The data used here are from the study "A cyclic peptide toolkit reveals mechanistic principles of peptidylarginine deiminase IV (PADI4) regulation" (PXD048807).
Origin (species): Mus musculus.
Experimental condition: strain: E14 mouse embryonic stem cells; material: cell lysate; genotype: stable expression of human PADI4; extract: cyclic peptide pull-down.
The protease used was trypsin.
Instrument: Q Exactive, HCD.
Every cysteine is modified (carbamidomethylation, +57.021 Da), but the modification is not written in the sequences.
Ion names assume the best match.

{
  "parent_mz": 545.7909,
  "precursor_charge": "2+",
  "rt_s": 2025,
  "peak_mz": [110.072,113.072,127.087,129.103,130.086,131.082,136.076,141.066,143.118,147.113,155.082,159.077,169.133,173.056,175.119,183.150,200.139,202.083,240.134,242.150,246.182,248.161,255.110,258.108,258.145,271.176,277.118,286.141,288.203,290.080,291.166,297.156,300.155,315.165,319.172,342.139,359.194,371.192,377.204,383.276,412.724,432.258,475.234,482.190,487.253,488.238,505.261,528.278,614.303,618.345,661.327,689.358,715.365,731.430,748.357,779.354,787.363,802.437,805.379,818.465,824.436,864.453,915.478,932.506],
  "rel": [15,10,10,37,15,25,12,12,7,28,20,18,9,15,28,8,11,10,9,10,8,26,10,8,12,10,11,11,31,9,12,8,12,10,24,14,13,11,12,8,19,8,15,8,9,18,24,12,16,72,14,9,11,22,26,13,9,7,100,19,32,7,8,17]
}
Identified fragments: 129.103 [y1-18], 130.086 [y1-17], 131.082 [a2], 141.066 [b2-18], 147.113 [y1], 159.077 [b2], 248.161 [y2], 255.110 [b3-18], 297.156 [internal-NSI-18], 315.165 [internal-NSI], 342.139 [b4-18], 359.194 [y3-18], 371.192 [internal-IQE], 377.204 [y3], 487.253 [y4-18], 488.238 [y4-17], 505.261 [y4], 618.345 [y5], 731.430 [y6], 818.465 [y7], 915.478 [y8-17], 932.506 [y8]
Best candidate: GTNSIIQETK (near certain, 99%)
Calculated monoisotopic mass: 1089.5666 Da | Mass error: +0.6 ppm | Explained intensity: 40% | Cleavages seen: 8 of 9 | Taxon: Mus musculus | Neutral mass: 1089.567 Da | Residues whose order the peaks leave open: G1-T2